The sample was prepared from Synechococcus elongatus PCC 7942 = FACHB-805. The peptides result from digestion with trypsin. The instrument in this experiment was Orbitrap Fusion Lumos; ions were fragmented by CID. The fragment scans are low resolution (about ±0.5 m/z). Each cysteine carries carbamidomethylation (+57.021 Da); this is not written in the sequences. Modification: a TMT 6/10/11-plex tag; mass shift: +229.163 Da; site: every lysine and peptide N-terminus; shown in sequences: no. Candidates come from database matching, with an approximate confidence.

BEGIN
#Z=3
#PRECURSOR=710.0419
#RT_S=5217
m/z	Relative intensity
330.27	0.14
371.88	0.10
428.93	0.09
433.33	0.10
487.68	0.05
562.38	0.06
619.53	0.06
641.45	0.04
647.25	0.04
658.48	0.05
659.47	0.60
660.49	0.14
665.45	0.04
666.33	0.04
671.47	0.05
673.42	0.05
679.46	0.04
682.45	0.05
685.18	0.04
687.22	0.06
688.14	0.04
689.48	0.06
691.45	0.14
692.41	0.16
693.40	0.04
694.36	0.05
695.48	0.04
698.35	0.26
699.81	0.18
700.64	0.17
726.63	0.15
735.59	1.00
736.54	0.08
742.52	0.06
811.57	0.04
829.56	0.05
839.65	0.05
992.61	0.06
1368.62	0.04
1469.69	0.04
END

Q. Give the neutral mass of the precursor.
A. The neutral mass is 2127.104 Da, from (m/z − 1.00728) × 3.

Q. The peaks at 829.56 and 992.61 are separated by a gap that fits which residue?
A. Here the gap is 163.05, a match for tyrosine (Y) with its residue mass of 163.06.

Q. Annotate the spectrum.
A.
- 330.27: y4 2+
- 371.88: b5 2+ or y5-H2O 2+
- 428.93: y6-H2O 2+
- 433.33: y2
- 562.38: y3
- 659.47: y4
- 660.49: y4 isotope
- 671.47: b4
- 726.63: b11-H2O 2+
- 735.59: b11 2+
- 811.57: b6-H2O
- 829.56: b6
- 839.65: b13-H2O 2+
- 992.61: b7
- 1469.69: b11

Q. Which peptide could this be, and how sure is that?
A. AAWIASYFDNTPEGK [0.99]

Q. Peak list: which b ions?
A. b4, b6, b7 and b11.

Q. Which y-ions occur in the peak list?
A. y2, y3 and y4.